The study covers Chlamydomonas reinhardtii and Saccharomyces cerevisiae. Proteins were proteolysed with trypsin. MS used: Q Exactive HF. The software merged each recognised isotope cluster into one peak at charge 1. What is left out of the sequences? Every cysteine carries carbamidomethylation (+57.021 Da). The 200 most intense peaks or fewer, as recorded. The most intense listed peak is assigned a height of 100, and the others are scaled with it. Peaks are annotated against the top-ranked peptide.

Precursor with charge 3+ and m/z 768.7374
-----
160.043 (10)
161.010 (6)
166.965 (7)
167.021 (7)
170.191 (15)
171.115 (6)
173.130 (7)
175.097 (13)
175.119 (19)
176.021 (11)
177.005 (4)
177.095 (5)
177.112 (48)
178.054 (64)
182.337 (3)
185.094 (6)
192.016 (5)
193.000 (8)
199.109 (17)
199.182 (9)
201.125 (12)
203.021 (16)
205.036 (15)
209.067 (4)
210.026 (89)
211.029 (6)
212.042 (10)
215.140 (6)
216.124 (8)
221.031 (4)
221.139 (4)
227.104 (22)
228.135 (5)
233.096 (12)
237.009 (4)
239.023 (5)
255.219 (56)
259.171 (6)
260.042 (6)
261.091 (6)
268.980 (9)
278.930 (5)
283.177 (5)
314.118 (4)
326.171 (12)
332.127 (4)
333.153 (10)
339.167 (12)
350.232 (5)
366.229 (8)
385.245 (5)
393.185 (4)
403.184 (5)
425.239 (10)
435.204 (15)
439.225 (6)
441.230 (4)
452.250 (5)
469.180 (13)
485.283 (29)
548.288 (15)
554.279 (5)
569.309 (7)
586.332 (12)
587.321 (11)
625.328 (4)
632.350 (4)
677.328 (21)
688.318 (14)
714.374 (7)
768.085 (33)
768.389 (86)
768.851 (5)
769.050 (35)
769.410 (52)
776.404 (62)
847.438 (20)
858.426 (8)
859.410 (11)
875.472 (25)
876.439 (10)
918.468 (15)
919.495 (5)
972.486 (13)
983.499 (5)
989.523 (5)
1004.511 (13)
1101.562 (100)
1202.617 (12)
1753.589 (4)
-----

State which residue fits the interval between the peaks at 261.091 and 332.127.
Here the gap is 71.036, a match for alanine (A) with its residue mass of 71.037.

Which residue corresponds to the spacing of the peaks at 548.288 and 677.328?
The residue mass of glutamate (E) is 129.043, which matches the gap of 129.040.

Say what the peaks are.
ion	m/z
y3 +CQK	435.204
y4 +L	548.288
y5 +E	677.328
y5(2+)	339.167
y6 +V	776.404
y7 +V	875.472
y8 +E	1004.511
y9 +P	1101.562
y10 +T	1202.617
b2 +EM	261.091
b3 +A	332.127
b8	876.439
b9 +L	989.523
b3-H2O	314.118
b6-H2O	688.318
b8-H2O	858.426
b8-NH3	859.410
b9-NH3	972.486
a2	233.096
PEV internal	326.171
GLLT internal	385.245
PEVV internal	425.239

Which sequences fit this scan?
EMAFNLLGLLTPEVVELCQK
Match confidence: 99%

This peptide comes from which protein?
Fatty acid synthase subunit alpha (FAS2, P19097, Saccharomyces cerevisiae), residues 900 to 919.

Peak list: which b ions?
b2, b3, b8 and b9.

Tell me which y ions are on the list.
y3, y4, y5, y6, y7, y8, y9 and y10.

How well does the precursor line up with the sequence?
A theoretical m/z of 768.7375 puts the error at -0.1 ppm.